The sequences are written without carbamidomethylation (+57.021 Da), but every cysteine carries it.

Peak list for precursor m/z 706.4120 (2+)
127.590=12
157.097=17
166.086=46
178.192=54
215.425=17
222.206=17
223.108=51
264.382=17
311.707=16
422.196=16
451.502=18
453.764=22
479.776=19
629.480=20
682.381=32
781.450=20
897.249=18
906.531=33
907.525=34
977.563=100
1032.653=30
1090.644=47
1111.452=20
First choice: LPVVPITGEALVGF
Certainty: very likely, 90%
Modified residues: none
Calculated mass: 1410.8123 Da
Intensity explained: 44%
Cleavages seen: 5 of 13
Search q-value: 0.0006
Measured neutral mass: 1410.809 Da
Specificity: one end was not made by the enzyme
Order not fixed by the main ion series: L1-E9
Fragment annotation: int(VG) at 157.097, y1 at 166.086, y2 at 223.108, b9 at 906.531, b10 at 977.563, b11 at 1090.644

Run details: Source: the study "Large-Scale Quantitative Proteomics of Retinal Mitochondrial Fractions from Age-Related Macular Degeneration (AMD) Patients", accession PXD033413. Sample from Homo sapiens. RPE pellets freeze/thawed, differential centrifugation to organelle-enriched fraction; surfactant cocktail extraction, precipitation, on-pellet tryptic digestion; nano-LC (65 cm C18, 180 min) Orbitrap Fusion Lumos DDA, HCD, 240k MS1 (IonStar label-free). Experimental condition: material: retinal pigment epithelium, organelle-enriched fraction; clinical group: early AMD (Minnesota Grading System stage 2). Enzyme used for proteolysis: trypsin. The measurements were made on Orbitrap Fusion Lumos.